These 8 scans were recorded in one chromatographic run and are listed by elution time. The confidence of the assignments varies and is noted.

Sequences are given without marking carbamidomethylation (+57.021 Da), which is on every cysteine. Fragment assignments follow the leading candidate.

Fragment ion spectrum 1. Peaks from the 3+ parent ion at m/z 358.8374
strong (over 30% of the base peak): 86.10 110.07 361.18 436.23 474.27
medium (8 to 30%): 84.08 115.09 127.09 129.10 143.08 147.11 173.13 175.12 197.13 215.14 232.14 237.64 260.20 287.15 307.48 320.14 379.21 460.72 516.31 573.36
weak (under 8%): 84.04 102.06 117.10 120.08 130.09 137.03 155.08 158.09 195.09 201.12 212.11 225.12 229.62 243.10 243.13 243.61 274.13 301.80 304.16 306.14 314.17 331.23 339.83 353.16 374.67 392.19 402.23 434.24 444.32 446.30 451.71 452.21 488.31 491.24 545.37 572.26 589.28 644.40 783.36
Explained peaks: 175.12 is y1 +R | 232.14 is y2 +G | 379.21 is y3 +F | 436.23 is y4 +G | 589.28 is y5 +H(+15.99) | 783.36 is y7 +GH | 392.19 is y7++ | 460.72 is y8++ +H | 307.48 is y8+++ | 339.83 is y9+++ +P | 155.08 is b2 +GP | 243.61 is b5++ +HGH | 320.14 is b6++ +H(+15.99) | 158.09 is y1-NH3 | 572.26 is y5-NH3 | 452.21 is y8-NH3++ | 274.13 is b3-H2O | 127.09 is a2 | 353.16 is precursor-NH3+++ | 110.07 is imm(H) | 120.08 is imm(F)
Sequence: GPHGHH(+15.99)GFGR
Reliability: 65%
Other possibilities: GPHGH(+15.99)HGFGR (10%); other (25%)

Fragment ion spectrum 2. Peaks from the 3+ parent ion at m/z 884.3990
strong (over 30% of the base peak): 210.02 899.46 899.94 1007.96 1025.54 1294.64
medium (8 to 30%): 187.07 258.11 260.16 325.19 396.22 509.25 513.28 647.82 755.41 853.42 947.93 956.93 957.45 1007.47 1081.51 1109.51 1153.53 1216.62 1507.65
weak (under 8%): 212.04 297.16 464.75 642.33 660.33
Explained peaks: 509.25 is y4 | 853.42 is y7 +KTD | 1294.64 is y12 | 647.82 is y12++ | 956.93 is y19++ | 1007.47 is y20++ +T | 1109.51 is y22++ +GF | 187.07 is b2 +AD | 258.11 is b3 +A | 947.93 is y19-H2O++
Sequence: ADASSGFTDGSASSNPSGSLKTDGNYR selected as M+2
Reliability: 90%
Chemical formula: C107H165N33O46

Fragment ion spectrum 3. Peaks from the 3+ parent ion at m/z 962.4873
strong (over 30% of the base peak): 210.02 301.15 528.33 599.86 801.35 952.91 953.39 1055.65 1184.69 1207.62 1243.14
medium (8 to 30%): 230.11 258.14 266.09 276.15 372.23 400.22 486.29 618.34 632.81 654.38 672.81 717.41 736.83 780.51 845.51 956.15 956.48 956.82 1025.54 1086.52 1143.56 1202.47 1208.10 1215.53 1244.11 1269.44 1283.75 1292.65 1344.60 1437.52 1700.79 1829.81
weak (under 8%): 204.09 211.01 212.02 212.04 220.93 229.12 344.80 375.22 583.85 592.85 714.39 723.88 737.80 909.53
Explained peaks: 276.15 is y2 +EK | 375.22 is y3 +V | 618.34 is y6 +GSV | 717.41 is y7 +V | 845.51 is y8 +K | 1055.65 is y10 +PI | 528.33 is y10++ | 1184.69 is y11 +E | 592.85 is y11++ | 1283.75 is y12 +V | 1143.56 is y20++ | 1207.62 is y21++ +K | 1243.14 is y22++ +A | 1292.65 is y23++ +V | 230.11 is b3 +TGA | 301.15 is b4 +A | 400.22 is b5 +V | 714.39 is b8 +AKD | 1086.52 is b11 +QDE | 1215.53 is b12 +E | 1344.60 is b13 +E | 672.81 is b13++ | 736.83 is b14++ +Q | 801.35 is b15++ +E | 1700.79 is b16 +V | 1829.81 is b17 +E | 258.14 is y2-H2O | 583.85 is y11-H2O++ | 372.23 is a5 | 956.15 is precursor-H2O+++ | 956.48 is precursor-NH3+++ | 229.12 is int. EV
Sequence: TGAAVAKDQDEEEQEVEPIKVGSVVEK selected as M+1
Reliability: 99%
Chemical formula: C122H202N32O48

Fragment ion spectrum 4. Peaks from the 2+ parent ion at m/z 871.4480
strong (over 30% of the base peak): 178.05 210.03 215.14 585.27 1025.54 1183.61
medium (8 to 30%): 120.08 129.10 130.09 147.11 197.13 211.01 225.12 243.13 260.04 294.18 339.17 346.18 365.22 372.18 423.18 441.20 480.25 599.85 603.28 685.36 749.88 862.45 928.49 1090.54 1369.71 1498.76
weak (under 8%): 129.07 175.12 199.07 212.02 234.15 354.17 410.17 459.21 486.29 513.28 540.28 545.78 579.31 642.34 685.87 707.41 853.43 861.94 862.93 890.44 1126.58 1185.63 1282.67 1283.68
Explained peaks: 147.11 is y1 +K | 294.18 is y2 +F | 365.22 is y3 +A | 480.25 is y4 +D | 579.31 is y5 +V | 707.41 is y6 +K | 1126.58 is y9 +QQY | 1183.61 is y10 +G | 1282.67 is y11 +V | 1369.71 is y12 +S | 685.36 is y12++ | 1498.76 is y13 +E | 749.88 is y13++ | 243.13 is b2 +EI | 372.18 is b3 +E | 459.21 is b4 +S | 129.10 is y1-H2O | 130.09 is y1-NH3 | 225.12 is b2-H2O | 354.17 is b3-H2O | 441.20 is b4-H2O | 215.14 is a2 | 861.94 is precursor-H2O++ | 120.08 is imm(F) | 1283.68 is y11 isotope
Sequence: EIESVGQQYKVDAFK selected as M+1
Reliability: 99%
Chemical formula: C78H121N19O26

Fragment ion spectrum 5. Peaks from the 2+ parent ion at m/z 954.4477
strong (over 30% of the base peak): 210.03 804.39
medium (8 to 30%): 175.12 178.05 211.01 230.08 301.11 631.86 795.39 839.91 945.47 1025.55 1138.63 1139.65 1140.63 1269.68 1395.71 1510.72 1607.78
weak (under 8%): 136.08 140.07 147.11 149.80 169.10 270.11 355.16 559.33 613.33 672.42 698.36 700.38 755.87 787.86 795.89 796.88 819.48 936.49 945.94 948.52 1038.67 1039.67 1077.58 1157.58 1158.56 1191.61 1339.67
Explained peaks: 175.12 is y1 +R | 559.33 is y5 | 672.42 is y6 +I | 819.48 is y7 +F | 948.52 is y8 +E | 1077.58 is y9 +E | 1191.61 is y10 +N | 1395.71 is y12 +GF | 698.36 is y12++ | 1510.72 is y13 +N(+0.98) | 755.87 is y13++ | 1607.78 is y14 +P | 804.39 is y14++ | 839.91 is y15++ +A | 230.08 is b2 +ND | 301.11 is b3 +A | 795.39 is y14-H2O++ | 795.89 is y14-NH3++ | 945.94 is precursor-NH3++ | 169.10 is int. AP | 270.11 is int. PN(+0.98)G
Sequence: NDAPN(+0.98)GFNEEFIANAKR
Reliability: 99%
Chemical formula: C82H122N24O29

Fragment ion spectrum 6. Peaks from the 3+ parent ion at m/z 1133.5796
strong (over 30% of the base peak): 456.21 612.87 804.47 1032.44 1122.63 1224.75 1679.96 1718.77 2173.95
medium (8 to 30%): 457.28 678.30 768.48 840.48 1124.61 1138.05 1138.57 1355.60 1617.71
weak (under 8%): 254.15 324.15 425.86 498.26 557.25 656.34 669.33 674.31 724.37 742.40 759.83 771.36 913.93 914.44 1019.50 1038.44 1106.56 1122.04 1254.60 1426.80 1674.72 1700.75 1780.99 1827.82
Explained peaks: 457.28 is y4 | 804.47 is y7 +PLH | 1224.75 is y11 | 612.87 is y11++ | 1426.80 is y13 +SD | 1679.96 is y16 +PGV | 840.48 is y16++ | 1780.99 is y17 +T | 656.34 is b6 | 771.36 is b7 +D | 1032.44 is b9 +CT | 1355.60 is b12 +PPE | 678.30 is b12++ | 759.83 is b13++ +Y | 1617.71 is b14 +V | 1718.77 is b15 +T | 2173.95 is b20 | 1700.75 is b15-H2O | 254.15 is int. PGV | 324.15 is int. PPE | 456.21 is int. PGVSD
Sequence: TRPDSVDCTPPEYVTPGVSDPPILPLHPNVK selected as M+1
Reliability: 90%
Chemical formula: C151H237N39O48S

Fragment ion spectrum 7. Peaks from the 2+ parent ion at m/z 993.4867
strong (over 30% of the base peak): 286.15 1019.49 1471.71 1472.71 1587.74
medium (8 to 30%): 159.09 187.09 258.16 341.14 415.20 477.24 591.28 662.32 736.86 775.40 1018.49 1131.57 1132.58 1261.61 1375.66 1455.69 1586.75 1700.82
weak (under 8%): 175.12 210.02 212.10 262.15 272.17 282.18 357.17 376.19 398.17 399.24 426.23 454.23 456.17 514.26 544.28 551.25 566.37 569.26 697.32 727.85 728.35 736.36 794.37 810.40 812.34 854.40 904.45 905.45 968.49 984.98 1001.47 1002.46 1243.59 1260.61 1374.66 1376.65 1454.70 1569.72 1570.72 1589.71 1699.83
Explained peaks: 175.12 is y1 +R | 262.15 is y2 +S | 376.19 is y3 +N | 477.24 is y4 +T | 591.28 is y5 +N | 662.32 is y6 +A | 775.40 is y7 +I | 904.45 is y8 +E | 1018.49 is y9 +N | 1131.57 is y10 +I | 1260.61 is y11 +E | 1374.66 is y12 +N | 1471.71 is y13 +P | 736.36 is y13++ | 1586.75 is y14 +D | 1699.83 is y15 +L | 286.15 is b2 +VW | 399.24 is b3 +L | 514.26 is b4 +D | 854.40 is b7 +PNE | 1001.47 is y9-NH3 | 1243.59 is y11-NH3 | 727.85 is y13-NH3++ | 1569.72 is y14-NH3 | 258.16 is a2 | 212.10 is int. PN | 341.14 is int. PNE | 357.17 is int. NEI | 415.20 is int. WLD | 454.23 is int. PNEI | 456.17 is int. DPNE | 697.32 is int. PNEINE | 159.09 is imm(W) | 728.35 is y13-NH3++ isotope | 736.86 is y13++ isotope | 905.45 is y8 isotope | 1002.46 is y9-NH3 isotope | 1019.49 is y9 isotope | 1132.58 is y10 isotope | 1261.61 is y11 isotope | 1375.66 is y12 isotope | 1472.71 is y13 isotope | 1570.72 is y14-NH3 isotope | 1587.74 is y14 isotope | 1700.82 is y15 isotope
Sequence: VWLDPNEINEIANTNSR selected as M+1
Reliability: 85%
Other possibilities: other (15%)
Chemical formula: C85H133N25O30

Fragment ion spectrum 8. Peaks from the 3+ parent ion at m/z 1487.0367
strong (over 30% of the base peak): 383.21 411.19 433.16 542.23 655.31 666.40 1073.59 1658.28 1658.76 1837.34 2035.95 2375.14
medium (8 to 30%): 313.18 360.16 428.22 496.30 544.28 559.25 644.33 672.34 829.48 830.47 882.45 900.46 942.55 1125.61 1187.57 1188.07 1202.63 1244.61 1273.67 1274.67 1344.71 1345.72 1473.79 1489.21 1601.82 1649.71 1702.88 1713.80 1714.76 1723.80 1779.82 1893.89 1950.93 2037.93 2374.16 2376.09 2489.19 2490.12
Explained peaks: 383.21 is y3 +HAR | 496.30 is y4 +I | 666.40 is y6 +GL | 829.48 is y7 +Y | 942.55 is y8 +L | 1073.59 is y9 +M | 1202.63 is y10 +E | 1273.67 is y11 +A | 1344.71 is y12 +A | 1601.82 is y14 +EQ | 1702.88 is y15 +T | 2035.95 is y18 +SDM | 2375.14 is y21 +PLE | 1188.07 is y21++ | 2489.19 is y22 +N | 1658.76 is y29++ | 1779.82 is y31++ +LE | 1837.34 is y32++ +D | 1893.89 is y33++ +L | 313.18 is b3 +QAL | 428.22 is b4 +D | 559.25 is b5 +M | 672.34 is b6 +I | 900.46 is b8 +LD | 1714.76 is y30-NH3++ | 411.19 is b4-NH3 | 542.23 is b5-NH3 | 655.31 is b6-NH3 | 882.45 is b8-H2O | 360.16 is int. LDM | 1274.67 is y11 isotope | 1345.72 is y12 isotope
Sequence: QALDMILDLEPEDELEDNPLESDMTEQAAEMLYGLIHAR selected as M+1
Reliability: 50%
Other possibilities: QALDMILDLEPEDELEDN(+0.98)PLQSDMTEQAAEMLYGLIHAR selected as M+1 (20%); QALDMILDLEPEDELEDNPLQ(+0.98)SDMTEQAAEMLYGLIHAR selected as M+1 (10%); QALDMILDLEPEDELEDNPLQSDMTEQAAEMLYGLIHAR selected as M+2 (10%)

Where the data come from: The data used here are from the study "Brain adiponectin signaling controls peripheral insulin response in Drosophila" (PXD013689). Organism(s): Drosophila melanogaster. Sample conditions: material: whole larvae lysate; extract: anti-Myc immunoprecipitation. The sample was digested using trypsin. The experiment used Q Exactive as its mass spectrometer.